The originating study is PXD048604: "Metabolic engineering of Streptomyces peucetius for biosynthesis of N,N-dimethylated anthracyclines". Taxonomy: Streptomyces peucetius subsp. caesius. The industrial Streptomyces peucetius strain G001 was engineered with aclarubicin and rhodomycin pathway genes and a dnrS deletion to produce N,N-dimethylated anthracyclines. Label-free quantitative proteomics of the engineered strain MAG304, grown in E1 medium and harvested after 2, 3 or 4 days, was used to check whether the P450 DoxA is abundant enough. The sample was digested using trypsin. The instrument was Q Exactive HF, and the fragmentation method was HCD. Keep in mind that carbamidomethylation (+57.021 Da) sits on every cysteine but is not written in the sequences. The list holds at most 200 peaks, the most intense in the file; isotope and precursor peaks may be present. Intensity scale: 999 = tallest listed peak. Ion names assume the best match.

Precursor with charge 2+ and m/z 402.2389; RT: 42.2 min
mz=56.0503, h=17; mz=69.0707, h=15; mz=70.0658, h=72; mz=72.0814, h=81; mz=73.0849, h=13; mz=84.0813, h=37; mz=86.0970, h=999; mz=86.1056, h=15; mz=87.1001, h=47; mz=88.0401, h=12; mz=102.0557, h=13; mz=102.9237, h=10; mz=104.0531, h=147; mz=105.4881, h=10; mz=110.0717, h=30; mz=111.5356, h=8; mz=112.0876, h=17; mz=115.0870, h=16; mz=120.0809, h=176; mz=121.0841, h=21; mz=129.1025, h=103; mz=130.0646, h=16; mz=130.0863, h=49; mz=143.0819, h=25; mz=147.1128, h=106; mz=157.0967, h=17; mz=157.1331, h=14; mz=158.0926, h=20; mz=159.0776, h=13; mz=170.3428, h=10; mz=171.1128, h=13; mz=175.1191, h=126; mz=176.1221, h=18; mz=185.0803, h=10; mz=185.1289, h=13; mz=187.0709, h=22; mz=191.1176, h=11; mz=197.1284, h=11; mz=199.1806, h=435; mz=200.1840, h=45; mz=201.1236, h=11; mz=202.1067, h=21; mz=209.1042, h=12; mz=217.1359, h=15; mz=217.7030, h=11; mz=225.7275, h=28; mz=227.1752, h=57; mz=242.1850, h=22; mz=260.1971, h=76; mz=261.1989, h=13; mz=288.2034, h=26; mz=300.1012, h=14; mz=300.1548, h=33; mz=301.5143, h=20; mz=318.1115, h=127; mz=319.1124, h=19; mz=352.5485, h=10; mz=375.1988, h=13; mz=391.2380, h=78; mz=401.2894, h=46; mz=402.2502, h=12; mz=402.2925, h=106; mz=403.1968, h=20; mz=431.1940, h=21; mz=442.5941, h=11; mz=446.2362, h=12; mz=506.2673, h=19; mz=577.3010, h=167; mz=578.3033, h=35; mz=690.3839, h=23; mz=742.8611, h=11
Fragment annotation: 147.1128 [y1] | 260.1971 [y2] | 391.2380 [y3] | 506.2673 [y4] | 577.3010 [y5] | 690.3839 [y6] | 227.1752 [b2] | 129.1025 [y1-18] | 130.0863 [y1-17] | 242.1850 [y2-18] | 199.1806 [a2] | 157.1331 [internal-IA-28] | 159.0776 [internal-AD-28] | 185.1289 [internal-IA] | 187.0709 [internal-AD] | 300.1548 [internal-IAD] | 318.1115 [internal-ADM] | 431.1940 [internal-IADM] | 84.0813 [K-17 immonium] | 86.0970 [L/I immonium] | 88.0401 [D immonium] | 104.0531 [M immonium] | 87.1001 [L/I immonium isotope] | 200.1840 [a2 isotope] | 261.1989 [y2 isotope] | 319.1124 [internal-ADM isotope] | 578.3033 [y5 isotope]
Sequences that fit:
* LIADMLK	0.99
Modified residues: none | Chemical formula: C36H66N8O10S | Calculated monoisotopic mass: 802.4623 Da | Explained intensity: 70% | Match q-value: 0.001 | Source protein: Ribose-phosphate pyrophosphokinase (prs, A0ABY6I6D7) | Protein's organism: Streptomyces peucetius | Neutral mass: 802.463 Da | Residues the ladder does not order: none